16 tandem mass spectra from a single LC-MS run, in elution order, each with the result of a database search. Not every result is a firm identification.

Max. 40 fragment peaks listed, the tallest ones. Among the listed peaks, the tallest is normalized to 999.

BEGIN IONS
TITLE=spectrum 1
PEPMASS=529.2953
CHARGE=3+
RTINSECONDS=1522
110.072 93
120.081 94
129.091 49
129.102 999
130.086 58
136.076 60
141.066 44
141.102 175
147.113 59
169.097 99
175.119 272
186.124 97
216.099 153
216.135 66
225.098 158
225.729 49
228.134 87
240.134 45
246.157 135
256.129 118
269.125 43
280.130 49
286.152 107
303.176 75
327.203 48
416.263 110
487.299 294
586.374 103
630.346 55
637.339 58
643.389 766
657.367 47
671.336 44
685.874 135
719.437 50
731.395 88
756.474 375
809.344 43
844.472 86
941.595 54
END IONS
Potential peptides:
1. SKGDQEK[+57.0215]LGVAIQR (85%)
2. anything else (15%)
Backbone bonds with an ion: 10 of 13
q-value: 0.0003
Protein's organism: Streptomyces peucetius
Peak annotations: 175.119: y1, 186.124: int. KG, 216.135: b2, 228.134: int. GVA, 256.129: b3-NH3, 286.152: y2-NH3, 303.176: y2, 416.263: y3, 487.299: y4, 586.374: y5, 643.389: y6, 657.367: y11++, 685.874: y12++, 756.474: y7, 941.595: y8

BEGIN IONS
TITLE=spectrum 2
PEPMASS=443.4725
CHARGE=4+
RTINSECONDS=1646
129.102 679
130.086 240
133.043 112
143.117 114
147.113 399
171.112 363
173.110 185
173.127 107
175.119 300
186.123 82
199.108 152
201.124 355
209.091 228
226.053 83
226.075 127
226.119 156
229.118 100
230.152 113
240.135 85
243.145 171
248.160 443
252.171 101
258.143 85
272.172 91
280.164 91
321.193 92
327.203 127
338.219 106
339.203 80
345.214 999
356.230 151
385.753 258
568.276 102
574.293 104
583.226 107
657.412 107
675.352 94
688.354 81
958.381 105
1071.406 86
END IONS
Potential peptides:
1. NKLGGTC[+57.0215]LHN[+0.9840]GC[+57.0215]IPTK (85%)
2. anything else (15%)
Backbone bonds with an ion: 6 of 15
Protein's organism: Streptomyces peucetius
Peak annotations: 129.102: y1-H2O, 130.086: y1-NH3, 133.043: imm(C(cam)), 143.117: int. LG-CO, 147.113: y1, 171.112: int. LG, 173.110: y3++, 199.108: int. PT, 226.119: b2-NH3, 230.152: y2-H2O, 243.145: b2, 248.160: y2, 327.203: y3-H2O, 338.219: b3-H2O, 339.203: b3-NH3, 345.214: y3, 356.230: b3, 568.276: b11-H2O++, 675.352: y6

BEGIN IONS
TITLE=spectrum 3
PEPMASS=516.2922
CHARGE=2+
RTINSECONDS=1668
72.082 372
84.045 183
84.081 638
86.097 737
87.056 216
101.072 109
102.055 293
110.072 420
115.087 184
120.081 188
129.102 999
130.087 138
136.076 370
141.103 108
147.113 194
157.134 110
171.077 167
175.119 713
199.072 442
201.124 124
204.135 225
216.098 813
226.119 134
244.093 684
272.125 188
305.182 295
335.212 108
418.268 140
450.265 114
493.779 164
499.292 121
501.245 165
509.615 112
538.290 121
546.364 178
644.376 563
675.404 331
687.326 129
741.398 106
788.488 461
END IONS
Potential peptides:
1. [+57.0215]-GELEKLTGK (55%)
2. GE[+57.0215]LEKLTGK (15%)
3. anything else (30%)
Peak annotations, assuming the first: 84.045: imm(E-H2O), 84.081: imm(K-NH3), 86.097: imm(L/I), 87.056: a1, 102.055: imm(E), 129.102: y1-H2O, 130.087: y1-NH3, 147.113: y1, 201.124: y4-NH3++, 204.135: y2, 216.098: a2, 244.093: b2, 305.182: y3, 418.268: y4, 450.265: y8-H2O++, 546.364: y5, 675.404: y6, 788.488: y7

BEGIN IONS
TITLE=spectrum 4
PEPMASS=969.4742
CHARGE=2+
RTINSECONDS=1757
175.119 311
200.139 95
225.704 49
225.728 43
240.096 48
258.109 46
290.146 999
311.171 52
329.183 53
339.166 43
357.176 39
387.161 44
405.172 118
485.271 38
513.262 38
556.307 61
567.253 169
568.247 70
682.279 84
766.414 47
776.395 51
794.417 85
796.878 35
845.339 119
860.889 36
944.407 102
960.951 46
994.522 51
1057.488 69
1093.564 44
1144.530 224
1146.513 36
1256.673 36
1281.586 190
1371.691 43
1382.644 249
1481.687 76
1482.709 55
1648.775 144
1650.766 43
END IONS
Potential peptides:
1. AKEQVTHSLVYNYN[+0.9840]DR (60%)
2. AKEQVTHSLVYN[+0.9840]YNDR (35%)
Protein's organism: Streptomyces peucetius
Peak annotations, assuming the first: 175.119: y1, 200.139: b2, 240.096: int. EQ-H2O, 258.109: int. EQ, 290.146: y2, 311.171: b3-H2O, 329.183: b3, 339.166: int. EQV-H2O, 357.176: int. EQV, 387.161: y3-H2O, 405.172: y3, 485.271: int. KEQV, 556.307: b5, 568.247: y4, 682.279: y5, 776.395: b7-H2O, 794.417: b7, 796.878: y13-NH3++, 845.339: y6, 860.889: y14-H2O++, 944.407: y7, 960.951: prec-NH3++, 994.522: b9, 1057.488: y8, 1144.530: y9, 1256.673: b11, 1281.586: y10, 1382.644: y11, 1481.687: y12, 1648.775: b14

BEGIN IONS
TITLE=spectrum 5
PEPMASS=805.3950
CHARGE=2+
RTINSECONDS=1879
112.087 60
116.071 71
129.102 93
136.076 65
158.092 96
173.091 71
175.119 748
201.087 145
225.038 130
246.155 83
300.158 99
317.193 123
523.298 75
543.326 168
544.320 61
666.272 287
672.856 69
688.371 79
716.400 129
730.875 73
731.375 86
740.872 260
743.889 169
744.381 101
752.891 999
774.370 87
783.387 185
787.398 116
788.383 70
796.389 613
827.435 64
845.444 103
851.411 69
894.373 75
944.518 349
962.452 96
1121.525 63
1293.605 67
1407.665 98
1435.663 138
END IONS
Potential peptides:
1. EAVATGDVEQATVAAR, carrying a sodium ion in place of a proton (+21.982 Da) at an undetermined site (90%)
Protein's organism: Streptomyces peucetius
Peak annotations: 112.087: imm(R-NH3), 158.092: y1-NH3, 173.091: a2, 175.119: y1, 201.087: b2, 246.155: y2, 300.158: b3, 317.193: y3, 666.272: b7, 716.400: y7, 740.872: y15++, 796.389: prec-H2O++, 827.435: y8-H2O, 845.444: y8, 894.373: b9, 944.518: y9, 1121.525: y11-NH3, 1293.605: b13, 1407.665: a15, 1435.663: b15

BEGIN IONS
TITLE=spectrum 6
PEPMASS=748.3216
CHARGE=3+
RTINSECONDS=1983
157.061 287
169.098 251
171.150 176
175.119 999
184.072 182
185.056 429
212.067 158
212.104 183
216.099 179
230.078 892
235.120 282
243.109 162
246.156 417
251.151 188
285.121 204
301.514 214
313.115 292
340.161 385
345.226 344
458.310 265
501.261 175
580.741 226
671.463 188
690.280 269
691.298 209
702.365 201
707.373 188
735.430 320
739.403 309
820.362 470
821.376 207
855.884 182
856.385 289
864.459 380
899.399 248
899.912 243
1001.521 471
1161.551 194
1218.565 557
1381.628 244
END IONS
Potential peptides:
1. NN[+0.9840]TDSAGNSYGC[+57.0215]HENYLVAR (55%)
2. N[+0.9840]NTDSAGNSYGC[+57.0215]HENYLVAR (45%)
Protein's organism: Streptomyces peucetius
Peak annotations, assuming the first: 175.119: y1, 212.067: b2-H2O, 216.099: int. SAG, 230.078: b2, 243.109: int. AGN, 246.156: y2, 313.115: b3-H2O, 345.226: y3, 458.310: y4, 501.261: y8++, 820.362: y14++, 855.884: y15++, 856.385: y15++ isotope, 864.459: y7, 899.399: y16++, 1001.521: y8, 1161.551: y9, 1218.565: y10, 1381.628: y11

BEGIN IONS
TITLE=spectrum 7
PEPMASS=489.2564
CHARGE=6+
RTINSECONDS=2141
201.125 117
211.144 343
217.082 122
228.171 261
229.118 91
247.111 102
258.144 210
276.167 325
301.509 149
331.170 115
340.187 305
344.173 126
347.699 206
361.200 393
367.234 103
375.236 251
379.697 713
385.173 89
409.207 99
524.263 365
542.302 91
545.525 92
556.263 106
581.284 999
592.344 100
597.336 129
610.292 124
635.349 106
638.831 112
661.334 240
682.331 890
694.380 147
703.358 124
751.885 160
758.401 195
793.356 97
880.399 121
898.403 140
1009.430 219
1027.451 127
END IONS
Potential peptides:
1. EAVEVERHNLLHPEEEQRVPYVTR via the M+1 peak (90%)
Backbone bonds with an ion: 7 of 23
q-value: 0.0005
Protein's organism: Streptomyces peucetius
Peak annotations: 276.167: y2, 375.236: y3, 635.349: y5, 638.831: y10++, 703.358: y11++, 751.885: y12++, 758.401: y18+++

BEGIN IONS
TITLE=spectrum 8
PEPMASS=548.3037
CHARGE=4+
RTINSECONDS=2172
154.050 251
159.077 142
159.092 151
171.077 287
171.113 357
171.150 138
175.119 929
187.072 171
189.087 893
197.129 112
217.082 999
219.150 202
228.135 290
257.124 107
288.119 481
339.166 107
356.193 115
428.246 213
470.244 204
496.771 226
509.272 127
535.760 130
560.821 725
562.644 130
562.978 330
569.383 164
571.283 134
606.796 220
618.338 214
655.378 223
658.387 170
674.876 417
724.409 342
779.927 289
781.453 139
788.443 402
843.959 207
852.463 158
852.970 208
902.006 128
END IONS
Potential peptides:
1. SEAVVQQVLDKHPIRAQDR via the M+1 peak (99%)
Backbone bonds with an ion: 12 of 18
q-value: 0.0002
Protein's organism: Streptomyces peucetius
Peak annotations: 171.113: int. AV, 175.119: y1, 189.087: a2, 217.082: b2, 228.135: int. VQ, 257.124: int. QQ, 288.119: b3, 356.193: int. VQQ, 428.246: y7++, 496.771: y8++, 560.821: y9++, 618.338: y10++, 674.876: y11++, 724.409: y12++, 779.927: y13-NH3++, 788.443: y13++, 843.959: y14-NH3++, 852.463: y14++, 852.970: y14++ isotope, 902.006: y15++

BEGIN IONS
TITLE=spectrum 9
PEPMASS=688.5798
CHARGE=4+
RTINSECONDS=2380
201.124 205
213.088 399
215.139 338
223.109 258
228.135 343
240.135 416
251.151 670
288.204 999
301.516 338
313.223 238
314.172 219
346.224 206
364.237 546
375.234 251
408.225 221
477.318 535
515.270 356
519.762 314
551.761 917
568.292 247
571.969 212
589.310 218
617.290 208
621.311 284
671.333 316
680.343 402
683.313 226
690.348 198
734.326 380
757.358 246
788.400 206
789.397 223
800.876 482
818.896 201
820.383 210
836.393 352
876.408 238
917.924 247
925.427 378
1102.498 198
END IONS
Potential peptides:
1. IGGIEKQDGTGNISYDPANHDFM[+15.9949]VR via the M+1 peak (90%)
Backbone bonds with an ion: 7 of 24
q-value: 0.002
Protein's organism: Streptomyces peucetius
Peak annotations: 228.135: b3, 519.762: b11-H2O++, 551.761: y9++, 568.292: y4, 683.313: y5, 734.326: y12++, 820.383: y6, 876.408: y15++, 917.924: y16-H2O++, 1102.498: y9

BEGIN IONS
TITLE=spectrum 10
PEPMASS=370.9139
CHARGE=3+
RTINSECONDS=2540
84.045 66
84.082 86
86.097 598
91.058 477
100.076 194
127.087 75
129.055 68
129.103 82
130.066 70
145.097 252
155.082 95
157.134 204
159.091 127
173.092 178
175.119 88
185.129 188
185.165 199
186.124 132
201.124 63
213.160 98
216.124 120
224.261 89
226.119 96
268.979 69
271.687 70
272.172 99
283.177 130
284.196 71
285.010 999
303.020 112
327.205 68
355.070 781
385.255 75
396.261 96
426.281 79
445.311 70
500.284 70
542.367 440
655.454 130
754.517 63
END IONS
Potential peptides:
1. ATALVLPK[+57.0215]LK (40%)
2. ATALVLPKLK[+57.0215] (30%)
3. anything else (30%)
Peak annotations, assuming the first: 84.082: imm(K-NH3), 86.097: imm(L/I), 129.103: y1-H2O, 145.097: a2, 155.082: b2-H2O, 173.092: b2, 226.119: b3-H2O, 271.687: y4++, 284.196: int. ALV, 396.261: int. LPK[+57.0215], 445.311: y3, 542.367: y4, 655.454: y5, 754.517: y6

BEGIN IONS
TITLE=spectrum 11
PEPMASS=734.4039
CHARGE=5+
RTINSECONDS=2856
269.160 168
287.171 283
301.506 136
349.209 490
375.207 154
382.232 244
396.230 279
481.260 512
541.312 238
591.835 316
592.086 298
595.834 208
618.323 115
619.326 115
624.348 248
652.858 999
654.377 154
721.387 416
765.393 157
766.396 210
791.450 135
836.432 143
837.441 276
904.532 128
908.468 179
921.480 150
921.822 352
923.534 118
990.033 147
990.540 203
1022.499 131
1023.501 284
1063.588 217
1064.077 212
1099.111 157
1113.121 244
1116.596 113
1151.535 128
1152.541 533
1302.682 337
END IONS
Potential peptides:
1. VGRIDLHLPDADGPRPAVVFVHGGPVPAEARPTPR via the M+2 peak (90%)
Backbone bonds with an ion: 12 of 34
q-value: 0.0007
Peak annotations: 349.209: y6++, 396.230: b7++, 481.260: y14+++, 541.312: b5, 595.834: y11++, 624.348: y12++, 652.858: y13++, 721.387: y14++, 791.450: b7, 904.532: b8, 921.480: y27+++, 921.822: y27+++ isotope, 990.033: b19++, 990.540: b29+++, 1063.588: b20++, 1113.121: b21++, 1116.596: b10, 1302.682: b12

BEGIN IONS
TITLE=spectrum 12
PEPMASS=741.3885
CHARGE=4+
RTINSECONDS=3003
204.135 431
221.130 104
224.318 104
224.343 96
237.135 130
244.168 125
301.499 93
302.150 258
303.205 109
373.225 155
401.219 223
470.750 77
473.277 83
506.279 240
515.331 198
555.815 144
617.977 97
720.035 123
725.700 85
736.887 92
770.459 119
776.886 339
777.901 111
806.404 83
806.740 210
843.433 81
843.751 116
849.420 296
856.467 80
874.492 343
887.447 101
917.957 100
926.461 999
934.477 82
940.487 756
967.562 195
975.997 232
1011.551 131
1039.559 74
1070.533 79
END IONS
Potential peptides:
1. RAGHTVIGYDRNPDLADVHSLEELVGK via the M+1 peak (90%)
Backbone bonds with an ion: 10 of 26
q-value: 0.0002
Peak annotations: 204.135: y2, 237.135: int. VH, 303.205: y3, 506.279: y9++, 555.815: y10++, 617.977: b17+++, 725.700: b20+++, 736.887: prec-NH3++++, 776.886: b14++, 806.404: b22+++, 806.740: b22+++ isotope, 849.420: b23+++, 874.492: y8, 917.957: b17-NH3++, 926.461: b17++, 975.997: b18++, 1011.551: y9, 1070.533: b10

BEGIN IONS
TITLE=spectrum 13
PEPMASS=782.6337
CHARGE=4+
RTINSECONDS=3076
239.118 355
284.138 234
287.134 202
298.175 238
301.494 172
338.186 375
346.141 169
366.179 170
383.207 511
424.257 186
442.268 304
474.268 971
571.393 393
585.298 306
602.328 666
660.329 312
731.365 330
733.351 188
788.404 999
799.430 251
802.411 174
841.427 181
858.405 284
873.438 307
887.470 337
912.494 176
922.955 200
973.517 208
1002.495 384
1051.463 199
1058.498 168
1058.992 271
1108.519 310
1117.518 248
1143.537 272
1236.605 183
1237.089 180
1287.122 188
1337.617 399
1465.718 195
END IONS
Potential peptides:
1. WPVTATGQAANADHLQKGYDDVWQGLER via the M+1 peak (80%)
2. WPVTATGQAAN[+0.9840]ADHLQKGYDDVWQGLER (5%)
3. anything else (15%)
Protein's organism: Streptomyces peucetius
Peak annotations, assuming the first: 284.138: b2, 287.134: y2-NH3, 298.175: int. PVT, 366.179: int. DHL, 383.207: b3, 474.268: y4, 585.298: y5-NH3, 602.328: y5, 733.351: y12++, 788.404: y6, 841.427: b8, 887.470: y7, 1002.495: y8, 1117.518: y9, 1143.537: y20++, 1337.617: y11, 1465.718: y12

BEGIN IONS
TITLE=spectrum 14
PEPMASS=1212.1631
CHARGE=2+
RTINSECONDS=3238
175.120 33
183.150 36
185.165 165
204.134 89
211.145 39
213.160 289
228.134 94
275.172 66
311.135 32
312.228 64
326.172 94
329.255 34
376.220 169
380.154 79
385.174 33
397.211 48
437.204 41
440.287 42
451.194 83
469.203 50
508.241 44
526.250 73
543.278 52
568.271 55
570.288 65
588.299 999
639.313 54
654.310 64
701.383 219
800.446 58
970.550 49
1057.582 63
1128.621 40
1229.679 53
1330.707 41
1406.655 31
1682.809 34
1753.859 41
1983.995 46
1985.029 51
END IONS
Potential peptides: none found

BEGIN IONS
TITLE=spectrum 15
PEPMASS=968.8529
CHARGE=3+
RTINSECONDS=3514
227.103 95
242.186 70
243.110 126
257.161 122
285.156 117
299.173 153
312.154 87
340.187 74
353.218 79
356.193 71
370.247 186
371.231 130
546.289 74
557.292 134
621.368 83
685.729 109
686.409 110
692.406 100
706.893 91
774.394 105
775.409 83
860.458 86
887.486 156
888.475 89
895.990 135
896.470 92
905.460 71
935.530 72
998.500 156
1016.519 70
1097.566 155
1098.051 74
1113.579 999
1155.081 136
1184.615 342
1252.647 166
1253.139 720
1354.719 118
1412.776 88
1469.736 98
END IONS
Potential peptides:
1. LKEIHAGSVKELEDGLAPELVEELER via the M+1 peak (99%)
Backbone bonds with an ion: 13 of 25
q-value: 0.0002
Protein's organism: Streptomyces peucetius
Peak annotations: 227.103: int. PE, 242.186: b2, 340.187: int. PEL, 353.218: b3-H2O, 371.231: b3, 546.289: y4, 557.292: y9++, 621.368: b5, 692.406: b6, 774.394: y6, 775.409: b14++, 860.458: b16++, 887.486: y7, 895.990: b17++, 935.530: b9, 998.500: y8-H2O, 1016.519: y8, 1097.566: y20-H2O++, 1098.051: y20-NH3++, 1113.579: y9, 1184.615: y10, 1354.719: y12, 1469.736: y13

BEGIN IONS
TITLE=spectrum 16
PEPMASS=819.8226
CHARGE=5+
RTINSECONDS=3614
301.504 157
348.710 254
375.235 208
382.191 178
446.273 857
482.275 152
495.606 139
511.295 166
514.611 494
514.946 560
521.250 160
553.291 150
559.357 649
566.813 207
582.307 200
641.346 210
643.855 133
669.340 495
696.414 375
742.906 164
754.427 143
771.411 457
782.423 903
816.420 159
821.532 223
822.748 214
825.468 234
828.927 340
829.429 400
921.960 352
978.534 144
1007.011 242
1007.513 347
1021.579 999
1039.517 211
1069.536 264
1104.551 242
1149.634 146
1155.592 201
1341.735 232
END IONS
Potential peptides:
1. LSSLMHLPVTYVWTHDSIGLGEDGPTHQPVEHLASLR via the M+2 peak (90%)
2. LSALM[+15.9949]HLPVTYVWTHDSIGLGEDGPTHQPVEHLASLR via the M+2 peak (10%)
Backbone bonds with an ion: 18 of 36
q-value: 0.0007
Peak annotations, assuming the first: 348.710: y6++, 375.235: y3, 382.191: int. LMH, 446.273: y4, 495.606: y13+++, 511.295: y9++, 514.611: y14+++, 514.946: y14+++ isotope, 559.357: y5, 566.813: y10-NH3++, 641.346: a6, 643.855: y11++, 669.340: b6, 696.414: y6, 742.906: y13++, 754.427: a7, 771.411: y14++, 782.423: b7, 825.468: y7, 828.927: y15++, 829.429: y15++ isotope, 921.960: y17++, 978.534: b9, 1007.011: y19++, 1007.513: y19++ isotope, 1021.579: y9, 1069.536: b19++, 1104.551: y30+++, 1149.634: y10, 1155.592: y22-H2O++, 1341.735: b12

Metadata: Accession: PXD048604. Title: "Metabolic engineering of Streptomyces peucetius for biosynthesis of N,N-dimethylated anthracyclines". Species of origin: Streptomyces peucetius subsp. caesius. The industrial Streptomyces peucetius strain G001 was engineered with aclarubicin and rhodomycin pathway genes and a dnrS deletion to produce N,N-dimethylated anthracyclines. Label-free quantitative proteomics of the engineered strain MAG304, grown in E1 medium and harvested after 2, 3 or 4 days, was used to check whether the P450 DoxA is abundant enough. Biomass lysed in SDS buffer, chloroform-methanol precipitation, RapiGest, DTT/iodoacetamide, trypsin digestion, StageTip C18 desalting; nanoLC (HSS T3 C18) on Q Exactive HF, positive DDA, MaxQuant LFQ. The proteins were cleaved with trypsin. The instrument was Q Exactive HF, and the fragmentation method was HCD.